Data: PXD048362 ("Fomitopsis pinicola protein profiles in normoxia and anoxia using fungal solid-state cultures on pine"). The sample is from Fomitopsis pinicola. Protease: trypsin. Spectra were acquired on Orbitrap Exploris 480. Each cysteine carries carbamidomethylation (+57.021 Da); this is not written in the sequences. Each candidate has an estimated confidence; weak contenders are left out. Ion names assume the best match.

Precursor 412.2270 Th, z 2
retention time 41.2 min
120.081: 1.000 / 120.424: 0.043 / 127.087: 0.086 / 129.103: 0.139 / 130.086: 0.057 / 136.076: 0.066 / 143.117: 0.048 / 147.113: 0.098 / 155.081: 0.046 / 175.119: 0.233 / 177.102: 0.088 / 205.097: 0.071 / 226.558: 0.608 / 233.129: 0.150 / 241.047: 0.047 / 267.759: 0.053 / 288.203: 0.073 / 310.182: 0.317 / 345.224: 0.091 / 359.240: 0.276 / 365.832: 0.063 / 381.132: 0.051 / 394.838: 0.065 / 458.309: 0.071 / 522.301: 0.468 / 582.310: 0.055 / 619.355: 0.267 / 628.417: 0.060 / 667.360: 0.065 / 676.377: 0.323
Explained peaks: 175.119 y1 +R, 288.203 y2 +I, 359.240 y3 +A, 522.301 y4 +Y, 619.355 y5 +P, 310.182 y5++, 676.377 y6 +G, 205.097 b2 +FG, 177.102 a2, 127.087 internal-GP-CO, 155.081 internal-GP, 120.081 immonium F, 136.076 immonium Y
Shortlist:
1. FGPYAIR, almost certain
Modifications: none | Chemical formula: C40H58N10O9 | Theoretical neutral mass: 822.4388 Da | Error: +0.8 ppm | Bond coverage: 6 of 6 | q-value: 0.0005 | Stretches of unproven order: none